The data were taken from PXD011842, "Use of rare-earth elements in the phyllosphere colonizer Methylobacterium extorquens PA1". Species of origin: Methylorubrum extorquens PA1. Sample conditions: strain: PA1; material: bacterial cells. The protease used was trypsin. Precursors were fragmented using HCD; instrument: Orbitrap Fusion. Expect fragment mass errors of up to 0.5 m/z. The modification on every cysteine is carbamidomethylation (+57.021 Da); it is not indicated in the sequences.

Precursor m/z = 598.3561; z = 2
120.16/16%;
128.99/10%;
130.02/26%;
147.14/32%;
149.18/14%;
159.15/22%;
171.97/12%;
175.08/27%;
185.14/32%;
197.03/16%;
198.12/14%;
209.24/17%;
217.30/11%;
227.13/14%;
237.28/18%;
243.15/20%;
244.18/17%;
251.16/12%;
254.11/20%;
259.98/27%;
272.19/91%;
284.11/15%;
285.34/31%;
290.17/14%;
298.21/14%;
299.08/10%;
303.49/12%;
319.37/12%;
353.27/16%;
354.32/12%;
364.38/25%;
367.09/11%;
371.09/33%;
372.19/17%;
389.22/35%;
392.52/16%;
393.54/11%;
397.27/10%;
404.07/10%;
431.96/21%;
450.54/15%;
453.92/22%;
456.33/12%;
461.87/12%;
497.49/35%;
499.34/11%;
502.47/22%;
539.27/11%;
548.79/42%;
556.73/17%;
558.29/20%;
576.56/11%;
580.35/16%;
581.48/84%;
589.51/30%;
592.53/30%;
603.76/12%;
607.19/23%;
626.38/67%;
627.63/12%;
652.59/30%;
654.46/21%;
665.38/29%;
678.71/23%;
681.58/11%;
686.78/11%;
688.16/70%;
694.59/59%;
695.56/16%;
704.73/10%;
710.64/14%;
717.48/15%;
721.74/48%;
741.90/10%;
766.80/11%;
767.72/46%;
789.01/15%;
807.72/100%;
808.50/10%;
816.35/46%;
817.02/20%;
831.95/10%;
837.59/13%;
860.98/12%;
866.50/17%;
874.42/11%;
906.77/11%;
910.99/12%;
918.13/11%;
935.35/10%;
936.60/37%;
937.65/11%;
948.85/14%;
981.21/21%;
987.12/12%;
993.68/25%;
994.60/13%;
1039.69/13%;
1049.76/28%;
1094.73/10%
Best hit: DSSVLLHLALK [almost certain]
Modifications: none
Elemental formula: C54H94N14O16
Theoretical neutral mass: 1194.6972 Da
Mass error: +0.4 ppm
Share of listed intensity explained: 32%
Bonds covered: 7 of 10
Precursor neutral mass: 1194.698 Da
Peaks accounted for: y(1) 147.14, a(2) 175.08, b(2)-H2O 185.14, b(3)-H2O 272.19, b(3) 290.17, b(4) 389.22, y(9)++ 497.49, b(5) 502.47, y(5) 581.48, prec-H2O++ 589.51, y(6) 694.59, y(6) isotope 695.56, y(7) 807.72, y(8) 906.77, b(9) 936.60, b(9) isotope 937.65, y(9) 993.68, y(9) isotope 994.60, b(10) 1049.76